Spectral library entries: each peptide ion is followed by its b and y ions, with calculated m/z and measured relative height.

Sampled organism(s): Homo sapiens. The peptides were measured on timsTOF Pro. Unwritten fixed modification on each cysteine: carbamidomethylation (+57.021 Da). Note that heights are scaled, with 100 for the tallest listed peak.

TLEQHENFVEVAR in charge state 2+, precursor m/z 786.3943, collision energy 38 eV
246.156  45 (y2)
344.182  14 (b3)
345.224  65 (y3)
474.267  100 (y4)
573.336  76 (y5)
609.299  77 (b5)
720.404  64 (y6)
738.342  28 (b6)
834.447  49 (y7)
852.385  60 (b7)
963.489  27 (y8)
999.453  27 (b8)
1098.521  30 (b9)
1100.548  69 (y9)
1228.607  40 (y10)

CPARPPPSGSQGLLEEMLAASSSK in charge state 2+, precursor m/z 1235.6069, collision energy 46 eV
408.209  45 (y4)
479.246  91 (y5)
485.229  79 (b4)
550.283  36 (y6)
794.408  46 (y8)
923.450  100 (y9)
1278.661  20 (y12)
1305.637  18 (b13)

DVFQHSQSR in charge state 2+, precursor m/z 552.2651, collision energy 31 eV
262.151  77 (y2)
362.171  58 (b3)
390.210  53 (y3)
477.242  68 (y4)
490.230  35 (b4)
614.300  100 (y5)
627.289  35 (b5)
742.359  8 (y6)
889.427  17 (y7)

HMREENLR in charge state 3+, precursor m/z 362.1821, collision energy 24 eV
269.107  20 (b2)
288.203  7 (y2)
342.150  39 (b5++)
399.172  8 (b6++)
402.246  7 (y3)
408.720  31 (y6++)
474.240  100 (y7++)
531.289  14 (y4)
660.331  37 (y5)
797.336  17 (b6)

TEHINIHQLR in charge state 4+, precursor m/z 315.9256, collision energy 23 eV
277.164  22 (y4++)
288.203  58 (y2)
416.262  100 (y3)
553.320  65 (y4)
595.283  24 (b5)
666.405  26 (y5)
780.448  31 (y6)

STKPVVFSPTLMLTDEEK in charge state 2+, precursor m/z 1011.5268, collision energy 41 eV
513.303  27 (b5)
612.372  100 (b6)
759.440  92 (b7)
943.525  96 (b9)
1079.529  71 (y9)
1263.614  47 (y11)
1410.682  27 (y12)

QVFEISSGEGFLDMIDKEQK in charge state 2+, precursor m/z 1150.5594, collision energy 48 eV
228.134  14 (b2)
504.245  44 (b4)
532.309  15 (y4)
617.329  43 (b5)
647.336  32 (y5)
704.361  32 (b6)
760.420  12 (y6)
891.460  69 (y7)
1034.479  12 (b10)
1181.547  100 (b11)
1294.631  26 (b12)
1509.725  12 (y13)

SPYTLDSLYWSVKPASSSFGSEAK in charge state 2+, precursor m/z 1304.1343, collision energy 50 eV
434.225  56 (y4)
491.246  97 (y5)
638.314  100 (y6)
677.314  26 (b6)
812.378  31 (y8)
877.430  28 (b8)
899.411  26 (y9)
1067.500  100 (y11)
1294.664  92 (y13)